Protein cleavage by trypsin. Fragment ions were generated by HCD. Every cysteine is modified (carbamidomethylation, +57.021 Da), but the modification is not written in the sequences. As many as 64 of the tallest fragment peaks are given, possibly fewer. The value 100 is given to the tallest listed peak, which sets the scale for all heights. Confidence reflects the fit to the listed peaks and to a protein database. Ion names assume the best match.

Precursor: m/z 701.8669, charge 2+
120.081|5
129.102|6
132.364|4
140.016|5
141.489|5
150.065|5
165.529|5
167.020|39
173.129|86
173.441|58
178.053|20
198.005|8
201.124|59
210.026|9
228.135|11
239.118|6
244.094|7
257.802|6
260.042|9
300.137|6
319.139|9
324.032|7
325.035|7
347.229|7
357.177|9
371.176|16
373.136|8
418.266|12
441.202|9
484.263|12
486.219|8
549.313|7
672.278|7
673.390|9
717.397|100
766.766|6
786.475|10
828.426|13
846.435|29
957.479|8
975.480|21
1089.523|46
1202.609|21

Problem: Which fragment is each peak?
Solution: 717.397 y7 | 173.129 a2 | 201.124 b2 | 1089.523 y10 | 846.435 y8 | 1202.609 y11 | 975.480 y9 | 371.176 internal PAMA | 828.426 y8-18 | 484.263 internal PAMAL | 418.266 y4 | 228.135 internal IN | 357.177 internal INE | 486.219 internal INEE | 957.479 y9-18 | 373.136 internal NEE | 347.229 y3 | 244.094 internal NE | 300.137 internal PAM | 129.102 y1-18

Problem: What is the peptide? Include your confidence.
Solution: TVINEEPAMALSK
Conf.: 99%